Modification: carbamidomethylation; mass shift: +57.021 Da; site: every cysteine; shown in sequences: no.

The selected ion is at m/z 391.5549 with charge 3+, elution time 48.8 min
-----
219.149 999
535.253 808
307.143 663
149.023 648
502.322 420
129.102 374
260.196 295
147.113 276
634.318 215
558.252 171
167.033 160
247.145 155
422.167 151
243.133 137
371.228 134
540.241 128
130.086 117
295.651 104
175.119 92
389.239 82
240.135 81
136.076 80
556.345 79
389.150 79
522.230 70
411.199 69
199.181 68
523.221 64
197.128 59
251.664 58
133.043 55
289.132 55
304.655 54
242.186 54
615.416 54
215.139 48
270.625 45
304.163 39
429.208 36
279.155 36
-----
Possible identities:
1. EKGNEILELK 0.99
Formula: C51H89N13O18
Intensity explained: 32%
Backbone bonds with an ion: 6 of 9
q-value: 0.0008
Ion assignments: y1-18 at 129.10, y1-17 at 130.09, y1 at 147.11, b2-18 at 240.14, y2-18 at 242.19, y4(2+) at 251.66, y2 at 260.20, b5-18(2+) at 270.63, y3-18 at 371.23, y3 at 389.24, b4-18 at 411.20, b4 at 429.21, y4 at 502.32, b5-18 at 540.24, b5 at 558.25

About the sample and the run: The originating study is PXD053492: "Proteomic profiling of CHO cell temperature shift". Source species: Cricetulus griseus. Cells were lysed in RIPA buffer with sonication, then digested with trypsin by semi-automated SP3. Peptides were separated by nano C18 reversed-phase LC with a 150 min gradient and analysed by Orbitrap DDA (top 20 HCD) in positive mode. The sample: strain: CHO-K1 (monoclonal antibody producing); material: cells; medium: SFM-II; treatment: 37 °C (no shift). Cleaved with trypsin. These are HCD spectra acquired on Orbitrap Eclipse.